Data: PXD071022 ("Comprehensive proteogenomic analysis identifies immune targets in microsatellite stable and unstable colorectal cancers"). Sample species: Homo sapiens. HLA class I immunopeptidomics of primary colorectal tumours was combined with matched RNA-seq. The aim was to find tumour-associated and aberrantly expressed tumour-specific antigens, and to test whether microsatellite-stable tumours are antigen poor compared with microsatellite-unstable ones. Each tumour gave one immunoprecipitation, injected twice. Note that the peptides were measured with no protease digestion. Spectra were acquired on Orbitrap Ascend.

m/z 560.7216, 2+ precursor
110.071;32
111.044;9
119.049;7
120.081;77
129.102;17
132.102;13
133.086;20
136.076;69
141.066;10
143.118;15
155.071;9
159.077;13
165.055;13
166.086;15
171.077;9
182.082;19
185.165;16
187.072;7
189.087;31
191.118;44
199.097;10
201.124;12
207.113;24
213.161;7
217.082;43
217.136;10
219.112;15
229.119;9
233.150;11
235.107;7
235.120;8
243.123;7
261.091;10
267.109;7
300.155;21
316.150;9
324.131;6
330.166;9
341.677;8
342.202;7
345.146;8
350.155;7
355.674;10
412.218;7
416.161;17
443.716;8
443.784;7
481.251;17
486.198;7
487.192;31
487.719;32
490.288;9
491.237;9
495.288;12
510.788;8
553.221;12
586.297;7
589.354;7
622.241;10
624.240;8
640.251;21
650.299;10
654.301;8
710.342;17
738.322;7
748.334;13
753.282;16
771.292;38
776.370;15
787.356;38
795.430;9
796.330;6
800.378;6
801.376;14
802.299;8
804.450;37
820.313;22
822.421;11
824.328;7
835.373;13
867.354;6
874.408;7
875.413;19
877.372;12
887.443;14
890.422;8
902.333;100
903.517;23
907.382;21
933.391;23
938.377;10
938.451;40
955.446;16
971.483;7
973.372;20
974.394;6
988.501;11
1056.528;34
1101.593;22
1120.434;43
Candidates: {"FAMMSHHEM": "high"}
Theoretical neutral mass: 1119.4300 Da
Precursor mass error: -1.2 ppm
Share of listed intensity explained: 30%
Cleavages seen: 7 of 8
Species: Homo sapiens
Precursor neutral mass: 1119.429 Da
Residues whose order the peaks leave open: H7-E8
Matched peaks: 110.071 (H immonium), 120.081 (F immonium), 191.118 (a2), 219.112 (b2), 261.091 (y2-H2O), 350.155 (b3), 416.161 (y3), 486.198 (b8²⁺), 487.192 (y8²⁺), 553.221 (y4), 622.241 (y5-H2O), 640.251 (y5), 753.282 (y6-H2O), 771.292 (y6), 824.328 (b7-H2O), 902.333 (y7), 973.372 (y8), 1120.434 (p)